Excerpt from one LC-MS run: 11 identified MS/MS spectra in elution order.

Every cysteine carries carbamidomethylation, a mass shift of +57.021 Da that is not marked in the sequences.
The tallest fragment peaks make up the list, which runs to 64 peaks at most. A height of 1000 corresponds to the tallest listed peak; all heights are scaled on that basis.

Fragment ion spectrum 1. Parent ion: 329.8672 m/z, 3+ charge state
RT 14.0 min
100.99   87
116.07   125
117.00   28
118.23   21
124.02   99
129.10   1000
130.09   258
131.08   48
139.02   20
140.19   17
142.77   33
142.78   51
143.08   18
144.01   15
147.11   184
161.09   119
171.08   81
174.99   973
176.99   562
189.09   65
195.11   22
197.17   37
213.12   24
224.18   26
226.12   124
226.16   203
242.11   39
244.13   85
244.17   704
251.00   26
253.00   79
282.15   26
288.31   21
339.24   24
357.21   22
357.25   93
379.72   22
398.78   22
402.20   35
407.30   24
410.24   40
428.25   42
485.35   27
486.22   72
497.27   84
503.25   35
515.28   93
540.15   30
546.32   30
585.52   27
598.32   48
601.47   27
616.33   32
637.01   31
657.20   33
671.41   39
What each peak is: [(147.11, "y1 +K"), (244.17, "y2 +P"), (357.25, "y3 +L"), (485.35, "y4 +K"), (671.41, "y6 +AD"), (379.72, "y7^2 +S"), (503.25, "b5"), (129.10, "y1-H2O"), (130.09, "y1-NH3"), (226.16, "y2-H2O"), (339.24, "y3-H2O"), (213.12, "b2-NH3"), (486.22, "b5-NH3"), (357.21, "internal DKL"), (402.20, "internal SADK"), (428.25, "internal ADKL")]
Peptide call: KTSADKLPK (0.95)
Bond coverage: 6 of 8

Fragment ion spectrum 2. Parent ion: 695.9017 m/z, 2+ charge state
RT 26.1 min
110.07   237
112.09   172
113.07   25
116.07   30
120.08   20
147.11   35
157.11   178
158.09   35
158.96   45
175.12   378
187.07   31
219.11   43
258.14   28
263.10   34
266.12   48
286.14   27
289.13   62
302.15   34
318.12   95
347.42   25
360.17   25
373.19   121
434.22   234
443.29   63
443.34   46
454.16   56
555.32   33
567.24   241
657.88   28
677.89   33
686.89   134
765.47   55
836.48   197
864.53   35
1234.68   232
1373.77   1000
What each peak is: [(175.12, "y1 +R"), (836.48, "y7"), (1234.68, "y11"), (555.32, "b5"), (765.47, "b7 +PL"), (864.53, "b8 +V"), (157.11, "y1-H2O"), (158.09, "y1-NH3"), (373.19, "y3-NH3"), (686.89, "prec-H2O^2"), (286.14, "internal PST"), (110.07, "immonium H"), (112.09, "immonium R-NH3")]
Peptide call: RPSTIPLVHQSR (0.90)
Bond coverage: 5 of 11

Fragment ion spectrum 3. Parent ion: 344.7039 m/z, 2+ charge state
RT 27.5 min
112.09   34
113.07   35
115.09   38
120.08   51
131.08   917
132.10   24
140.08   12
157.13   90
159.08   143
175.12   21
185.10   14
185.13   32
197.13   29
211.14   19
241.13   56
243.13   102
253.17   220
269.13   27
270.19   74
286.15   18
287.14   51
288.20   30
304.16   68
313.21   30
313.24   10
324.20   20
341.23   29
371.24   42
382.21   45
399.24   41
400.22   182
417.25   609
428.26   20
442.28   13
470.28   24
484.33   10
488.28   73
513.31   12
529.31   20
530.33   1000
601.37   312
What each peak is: [(417.25, "y5"), (530.33, "y6 +L"), (601.37, "y7 +A"), (159.08, "b2 +SA"), (400.22, "b5 +LAG"), (513.31, "y6-NH3"), (382.21, "b5-H2O"), (131.08, "a2"), (157.13, "internal AL-CO"), (185.13, "internal AL")]
Peptide call: SALAGAAK (0.95)
Bond coverage: 4 of 7

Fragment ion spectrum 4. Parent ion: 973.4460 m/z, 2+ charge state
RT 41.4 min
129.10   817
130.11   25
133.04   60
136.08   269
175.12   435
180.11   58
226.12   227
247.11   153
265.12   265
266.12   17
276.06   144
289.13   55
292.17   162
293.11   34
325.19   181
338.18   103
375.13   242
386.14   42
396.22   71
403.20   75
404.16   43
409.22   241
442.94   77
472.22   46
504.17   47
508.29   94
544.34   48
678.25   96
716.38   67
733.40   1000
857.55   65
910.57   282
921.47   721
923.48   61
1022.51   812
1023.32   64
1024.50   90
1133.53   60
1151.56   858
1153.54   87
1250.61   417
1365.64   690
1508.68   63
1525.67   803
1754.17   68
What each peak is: [(175.12, "y1 +R"), (338.18, "y2 +Y"), (409.22, "y3 +A"), (508.29, "y4 +V"), (733.40, "y6 +PQ"), (921.47, "y8 +GM"), (1022.51, "y9 +T"), (1151.56, "y10 +E"), (1250.61, "y11 +V"), (1365.64, "y12 +D"), (1525.67, "y13 +C"), (293.11, "b2 +EY"), (716.38, "y6-NH3"), (1133.53, "y10-H2O"), (1508.68, "y13-NH3"), (403.20, "b3-H2O"), (678.25, "b5-H2O"), (265.12, "a2"), (226.12, "internal PQ"), (276.06, "internal CD"), (292.17, "internal YK"), (325.19, "internal PQV"), (375.13, "internal CDV"), (396.22, "internal PQVA"), (404.16, "internal KCD"), (133.04, "immonium C(cam)"), (136.08, "immonium Y")]
Peptide call: EYKCDVETGMPQVAYR (0.99)
Bond coverage: 12 of 15

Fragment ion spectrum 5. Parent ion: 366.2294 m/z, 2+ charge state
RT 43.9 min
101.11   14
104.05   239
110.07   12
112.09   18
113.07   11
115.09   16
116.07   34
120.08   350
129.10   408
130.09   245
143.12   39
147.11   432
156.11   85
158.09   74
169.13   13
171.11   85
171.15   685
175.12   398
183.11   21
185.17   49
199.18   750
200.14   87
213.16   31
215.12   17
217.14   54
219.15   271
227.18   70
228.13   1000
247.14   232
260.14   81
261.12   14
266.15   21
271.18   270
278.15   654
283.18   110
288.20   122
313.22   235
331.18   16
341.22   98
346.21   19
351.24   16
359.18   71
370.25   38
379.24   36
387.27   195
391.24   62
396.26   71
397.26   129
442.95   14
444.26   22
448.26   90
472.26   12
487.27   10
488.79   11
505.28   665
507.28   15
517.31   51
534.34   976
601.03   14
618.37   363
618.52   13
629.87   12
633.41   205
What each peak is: [(147.11, "y1 +K"), (278.15, "y2 +M"), (391.24, "y3 +L"), (448.26, "y4 +G"), (505.28, "y5 +G"), (618.37, "y6 +L"), (227.18, "b2 +LL"), (341.22, "b4 +GG"), (129.10, "y1-H2O"), (130.09, "y1-NH3"), (260.14, "y2-H2O"), (261.12, "y2-NH3"), (199.18, "a2"), (313.22, "a4"), (228.13, "internal LGG"), (359.18, "internal GGLM"), (101.11, "immonium K"), (104.05, "immonium M")]
Peptide call: LLGGLMK (0.99)
Bond coverage: 6 of 6

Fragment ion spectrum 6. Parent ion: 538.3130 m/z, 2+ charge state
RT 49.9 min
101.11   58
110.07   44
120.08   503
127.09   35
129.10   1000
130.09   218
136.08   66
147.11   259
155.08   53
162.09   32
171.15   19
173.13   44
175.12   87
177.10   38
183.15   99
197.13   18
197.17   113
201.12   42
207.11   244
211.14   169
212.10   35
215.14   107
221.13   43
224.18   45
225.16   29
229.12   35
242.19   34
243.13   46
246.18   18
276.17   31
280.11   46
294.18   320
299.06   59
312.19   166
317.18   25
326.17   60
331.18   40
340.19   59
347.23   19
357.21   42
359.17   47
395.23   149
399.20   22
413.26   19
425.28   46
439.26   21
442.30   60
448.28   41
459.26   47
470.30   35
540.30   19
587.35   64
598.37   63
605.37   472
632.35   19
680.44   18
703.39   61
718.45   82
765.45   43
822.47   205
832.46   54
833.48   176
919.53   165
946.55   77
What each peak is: [(147.11, "y1 +K"), (347.23, "y3 +SI"), (448.28, "y4 +T"), (765.45, "y7 +GFI"), (822.47, "y8 +G"), (919.53, "y9 +P"), (130.09, "y1-NH3"), (129.10, "a2"), (212.10, "internal PGG"), (359.17, "internal PGGF"), (101.11, "immonium K"), (120.08, "immonium F")]
Peptide call: GVPGGFITSIK (0.99)
Bond coverage: 6 of 10
Apparently also in the isolation window: KLDIPLTFK/2 at m/z 537.83, with b2 242.19, y2 294.18, b3 357.21, y3 395.23, b4 470.30, y5 605.37, b6 680.44, y6 718.45, y7 833.48

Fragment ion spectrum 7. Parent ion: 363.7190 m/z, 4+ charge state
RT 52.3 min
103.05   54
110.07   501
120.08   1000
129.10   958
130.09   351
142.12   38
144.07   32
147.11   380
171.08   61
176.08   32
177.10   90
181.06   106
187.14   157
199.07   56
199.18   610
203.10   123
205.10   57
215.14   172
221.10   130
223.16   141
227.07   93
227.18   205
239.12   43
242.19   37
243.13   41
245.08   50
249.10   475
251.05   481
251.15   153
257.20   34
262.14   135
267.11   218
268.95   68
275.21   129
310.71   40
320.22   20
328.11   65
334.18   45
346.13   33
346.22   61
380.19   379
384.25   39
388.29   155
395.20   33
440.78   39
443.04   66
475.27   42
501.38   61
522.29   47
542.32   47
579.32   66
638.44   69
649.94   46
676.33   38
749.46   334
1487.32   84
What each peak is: [(147.11, "y1 +K"), (275.21, "y2 +K"), (388.29, "y3 +L"), (501.38, "y4 +I"), (638.44, "y5 +H"), (384.25, "y6^2 +E"), (440.78, "y7^2 +L"), (227.18, "b2 +LI"), (129.10, "y1-H2O"), (130.09, "y1-NH3"), (257.20, "y2-H2O"), (749.46, "y6-H2O"), (199.18, "a2"), (328.11, "internal EDT-H2O"), (346.13, "internal EDT"), (380.19, "internal LEH"), (110.07, "immonium H")]
Peptide call: LIEDTLEHILKK (0.99)
Bond coverage: 8 of 11

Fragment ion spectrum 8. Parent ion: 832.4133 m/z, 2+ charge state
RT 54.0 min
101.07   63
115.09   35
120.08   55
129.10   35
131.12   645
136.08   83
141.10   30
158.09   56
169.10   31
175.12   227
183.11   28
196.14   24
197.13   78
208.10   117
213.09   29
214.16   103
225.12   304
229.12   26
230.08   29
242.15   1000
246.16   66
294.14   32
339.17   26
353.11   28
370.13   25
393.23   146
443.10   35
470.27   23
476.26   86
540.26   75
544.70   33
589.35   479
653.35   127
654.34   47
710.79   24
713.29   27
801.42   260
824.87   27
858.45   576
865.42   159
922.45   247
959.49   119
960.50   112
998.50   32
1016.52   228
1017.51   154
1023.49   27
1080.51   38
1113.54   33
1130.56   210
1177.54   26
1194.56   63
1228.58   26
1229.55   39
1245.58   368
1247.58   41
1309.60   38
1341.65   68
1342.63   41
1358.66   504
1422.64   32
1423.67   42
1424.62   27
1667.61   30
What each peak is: [(175.12, "y1 +R"), (246.16, "y2 +A"), (393.23, "y3 +F"), (540.26, "y4 +M(+15.99)"), (653.35, "y5 +L"), (865.42, "y7 +PD"), (922.45, "y8 +G"), (1023.49, "y9 +T"), (1080.51, "y10 +G"), (1194.56, "y11 +N"), (1309.60, "y12 +D"), (242.15, "b2 +LQ"), (470.27, "b4 +LD"), (158.09, "y1-NH3"), (476.26, "y4-CH4SO"), (589.35, "y5-CH4SO"), (801.42, "y7-CH4SO"), (858.45, "y8-CH4SO"), (1016.52, "y10-CH4SO"), (1130.56, "y11-CH4SO"), (1177.54, "y11-NH3"), (1245.58, "y12-CH4SO"), (1358.66, "y13-CH4SO"), (225.12, "b2-NH3"), (214.16, "a2"), (101.07, "immonium Q"), (120.08, "immonium F")]
Peptide call: LQLDNGTGPDLM(+15.99)FAR (0.99)
Bond coverage: 12 of 14

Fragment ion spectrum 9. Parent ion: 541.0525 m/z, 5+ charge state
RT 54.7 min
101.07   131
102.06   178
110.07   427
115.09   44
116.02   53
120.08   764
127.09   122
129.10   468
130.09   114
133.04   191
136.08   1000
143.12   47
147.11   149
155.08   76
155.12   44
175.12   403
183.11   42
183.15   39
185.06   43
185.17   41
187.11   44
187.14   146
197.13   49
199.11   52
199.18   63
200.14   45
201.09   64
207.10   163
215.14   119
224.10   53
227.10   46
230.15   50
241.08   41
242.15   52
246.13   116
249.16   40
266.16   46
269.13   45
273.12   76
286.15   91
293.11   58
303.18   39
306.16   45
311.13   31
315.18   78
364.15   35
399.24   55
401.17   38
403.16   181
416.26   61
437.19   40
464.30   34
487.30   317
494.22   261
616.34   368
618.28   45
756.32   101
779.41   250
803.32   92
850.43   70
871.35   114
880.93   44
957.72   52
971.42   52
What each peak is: [(175.12, "y1 +R"), (306.16, "y2 +M"), (494.22, "y4 +GM"), (756.32, "y6 +FD"), (871.35, "y7 +D"), (618.28, "y10^2 +HKV"), (230.15, "b2 +TK"), (102.06, "immonium E"), (110.07, "immonium H"), (120.08, "immonium F"), (133.04, "immonium C(cam)")]
Peptide call: TKFVCVDGPEFDAHKVDFDGMMR (0.90)
Bond coverage: 7 of 22
Apparently also in the isolation window: SNAELQEAYEALQR/3 at m/z 541.27, with b3 273.12, y2 303.18, y3 416.26, y4 487.30, y5 616.34, y6 779.41

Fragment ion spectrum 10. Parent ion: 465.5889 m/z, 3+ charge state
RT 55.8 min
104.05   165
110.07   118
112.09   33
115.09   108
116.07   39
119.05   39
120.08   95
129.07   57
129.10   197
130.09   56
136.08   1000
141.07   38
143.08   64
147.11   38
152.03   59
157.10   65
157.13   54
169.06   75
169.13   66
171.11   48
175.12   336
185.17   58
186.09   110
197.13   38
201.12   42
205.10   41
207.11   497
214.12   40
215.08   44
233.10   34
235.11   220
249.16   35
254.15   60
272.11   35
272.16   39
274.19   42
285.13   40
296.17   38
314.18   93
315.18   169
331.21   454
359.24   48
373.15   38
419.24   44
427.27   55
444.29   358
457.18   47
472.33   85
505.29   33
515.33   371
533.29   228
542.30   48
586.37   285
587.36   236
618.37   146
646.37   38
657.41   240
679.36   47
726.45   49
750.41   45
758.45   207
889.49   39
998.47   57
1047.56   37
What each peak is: [(175.12, "y1 +R"), (274.19, "y2 +V"), (331.21, "y3 +G"), (444.29, "y4 +L"), (515.33, "y5 +A"), (586.37, "y6 +A"), (657.41, "y7 +A"), (758.45, "y8 +T"), (889.49, "y9 +M"), (1047.56, "y11 +GT"), (235.11, "b2 +AY"), (314.18, "y3-NH3"), (427.27, "y4-NH3"), (207.11, "a2"), (115.09, "internal AA-CO"), (129.10, "internal GV-CO"), (143.08, "internal AA"), (157.10, "internal GV"), (171.11, "internal IG"), (205.10, "internal TM-CO"), (214.12, "internal AAA"), (215.08, "internal TM-H2O"), (233.10, "internal TM"), (254.15, "internal IGT-H2O"), (272.16, "internal IGT"), (104.05, "immonium M"), (112.09, "immonium R-NH3"), (136.08, "immonium Y")]
Peptide call: AYIGTMTAAALGVR (0.99)
Bond coverage: 11 of 13
Apparently also in the isolation window: RVYNIYDIIAR/3 at m/z 465.93, with y3 359.24, b3 419.24, y4 472.33, b4 533.29, b5 646.37

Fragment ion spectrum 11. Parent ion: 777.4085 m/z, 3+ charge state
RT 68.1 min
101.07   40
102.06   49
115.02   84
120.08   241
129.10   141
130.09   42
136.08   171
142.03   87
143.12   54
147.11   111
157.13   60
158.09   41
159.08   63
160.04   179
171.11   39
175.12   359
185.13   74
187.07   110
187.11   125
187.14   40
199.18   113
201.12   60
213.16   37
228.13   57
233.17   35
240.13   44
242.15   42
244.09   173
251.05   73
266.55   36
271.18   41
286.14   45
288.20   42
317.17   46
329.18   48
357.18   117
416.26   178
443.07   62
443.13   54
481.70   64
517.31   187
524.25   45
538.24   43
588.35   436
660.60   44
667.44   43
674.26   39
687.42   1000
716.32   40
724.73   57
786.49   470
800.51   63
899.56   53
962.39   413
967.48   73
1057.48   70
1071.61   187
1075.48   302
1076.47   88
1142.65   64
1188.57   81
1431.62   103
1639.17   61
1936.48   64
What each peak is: [(175.12, "y1 +R"), (288.20, "y2 +I"), (416.26, "y4 +GA"), (517.31, "y5 +T"), (588.35, "y6 +A"), (687.42, "y7 +V"), (786.49, "y8 +V"), (899.56, "y9 +L"), (1071.61, "y11 +GD"), (1142.65, "y12 +A"), (329.18, "b4"), (962.39, "b10"), (1075.48, "b11 +I"), (1188.57, "b12 +L"), (1431.62, "b15 +AGD"), (158.09, "y1-NH3"), (271.18, "y2-NH3"), (240.13, "b3-H2O"), (1057.48, "b11-H2O"), (129.10, "a2"), (143.12, "internal VA-CO"), (157.13, "internal LA-CO"), (159.08, "internal GT"), (171.11, "internal VA"), (185.13, "internal LA"), (213.16, "internal LV"), (242.15, "internal LAG"), (244.09, "internal AGD"), (286.14, "internal GDL"), (357.18, "internal LAGD"), (101.07, "immonium Q"), (102.06, "immonium E")]
Peptide call: VGTAGGM(+15.99)QEDILAGDLVVATGAIR (0.99)
Bond coverage: 13 of 23

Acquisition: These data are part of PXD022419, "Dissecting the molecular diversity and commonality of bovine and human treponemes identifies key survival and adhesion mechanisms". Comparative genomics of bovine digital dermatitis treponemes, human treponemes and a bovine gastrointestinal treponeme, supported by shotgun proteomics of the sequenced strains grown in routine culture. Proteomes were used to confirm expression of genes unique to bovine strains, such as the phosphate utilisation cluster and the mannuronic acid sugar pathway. Conditions of this sample: material: cell pellet. Peptides were generated by digestion with trypsin. Instrument | Q Exactive.